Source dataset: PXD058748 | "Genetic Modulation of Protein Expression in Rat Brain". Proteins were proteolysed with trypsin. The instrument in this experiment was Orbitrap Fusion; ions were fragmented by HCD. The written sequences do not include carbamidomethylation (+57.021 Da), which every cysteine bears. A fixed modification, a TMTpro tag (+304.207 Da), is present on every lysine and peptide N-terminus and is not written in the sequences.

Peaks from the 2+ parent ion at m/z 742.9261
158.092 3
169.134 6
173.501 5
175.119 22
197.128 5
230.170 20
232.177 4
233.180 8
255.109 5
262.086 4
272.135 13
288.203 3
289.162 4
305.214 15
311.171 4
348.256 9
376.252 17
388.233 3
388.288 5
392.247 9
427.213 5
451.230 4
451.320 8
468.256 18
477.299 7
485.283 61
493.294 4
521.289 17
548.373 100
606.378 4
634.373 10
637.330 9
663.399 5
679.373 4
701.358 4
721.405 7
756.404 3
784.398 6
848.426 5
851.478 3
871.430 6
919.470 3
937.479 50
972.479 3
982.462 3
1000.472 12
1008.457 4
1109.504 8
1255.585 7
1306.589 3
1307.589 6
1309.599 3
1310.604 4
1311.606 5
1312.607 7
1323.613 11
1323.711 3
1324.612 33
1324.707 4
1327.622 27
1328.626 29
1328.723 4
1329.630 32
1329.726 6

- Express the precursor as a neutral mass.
  The neutral mass is 1483.838 Da, from (m/z − 1.00728) × 2.

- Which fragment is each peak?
  intact tag at 305.214 | b1 at 392.247 | y1 at 451.320 | a2 at 493.294 | b2 at 521.289 | y2 at 548.373 | a3 at 606.378 | b3 at 634.373 | y3 at 663.399 | b4 at 721.405 | y5 at 851.478 | b6-18 at 919.470 | b6 at 937.479

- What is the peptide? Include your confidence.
  SELSTDPK
Match confidence: confident
Competing matches: none close